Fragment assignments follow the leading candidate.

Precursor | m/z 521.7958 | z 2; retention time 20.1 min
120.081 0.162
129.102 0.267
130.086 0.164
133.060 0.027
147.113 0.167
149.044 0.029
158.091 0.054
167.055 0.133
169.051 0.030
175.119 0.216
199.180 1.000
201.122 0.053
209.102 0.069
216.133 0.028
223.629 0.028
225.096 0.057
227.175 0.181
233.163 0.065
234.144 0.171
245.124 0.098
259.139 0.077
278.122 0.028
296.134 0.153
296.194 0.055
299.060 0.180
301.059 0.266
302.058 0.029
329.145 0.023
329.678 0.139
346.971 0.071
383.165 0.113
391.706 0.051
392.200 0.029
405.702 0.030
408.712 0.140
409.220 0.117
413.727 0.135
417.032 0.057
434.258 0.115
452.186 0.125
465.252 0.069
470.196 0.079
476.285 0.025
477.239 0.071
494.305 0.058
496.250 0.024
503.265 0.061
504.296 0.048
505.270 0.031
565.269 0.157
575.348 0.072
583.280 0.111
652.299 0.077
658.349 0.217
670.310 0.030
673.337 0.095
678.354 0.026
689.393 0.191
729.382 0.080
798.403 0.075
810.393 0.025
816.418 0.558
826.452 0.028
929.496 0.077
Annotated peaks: y1 +K = 147.113, y2 +S = 234.144, y4 +SL = 434.258, y6 +HS = 658.349, y6++ = 329.678, y7 +A = 729.382, y8 +S = 816.418, y8++ = 408.712, y9 +I = 929.496, y9++ = 465.252, b2 +LI = 227.175, y1-H2O = 129.102, y1-NH3 = 130.086, y2-H2O = 216.133, y8-H2O = 798.403, b3-H2O = 296.194, b5-H2O = 504.296, b7-H2O = 678.354, a2 = 199.180, internal IS = 201.122, internal AH = 209.102, internal HS = 225.096, internal SAH-H2O = 278.122, internal SAH = 296.134, internal SAHS = 383.165, internal ISAH = 409.220
Proposed sequence: LISAHSSLSK
Confidence in the match: 99%
Lower-ranked matches: n/a
Molecular formula: C45H79N13O15; Precursor mass error: -4.6 ppm; Explained intensity: 58%; Protein: E3 ubiquitin-protein ligase MYCBP2 (Mycbp2, Q7TPH6); Protein positions: 3596-3605; Species: Mus musculus; Measured neutral mass: 1041.577 Da

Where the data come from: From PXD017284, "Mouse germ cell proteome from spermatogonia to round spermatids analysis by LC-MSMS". organism=Mus musculus. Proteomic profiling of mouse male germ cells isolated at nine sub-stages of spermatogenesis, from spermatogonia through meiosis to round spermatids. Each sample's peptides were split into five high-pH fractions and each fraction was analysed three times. Protein cleavage by trypsin. Tandem mass spectra were obtained on Q Exactive HF by means of HCD fragmentation.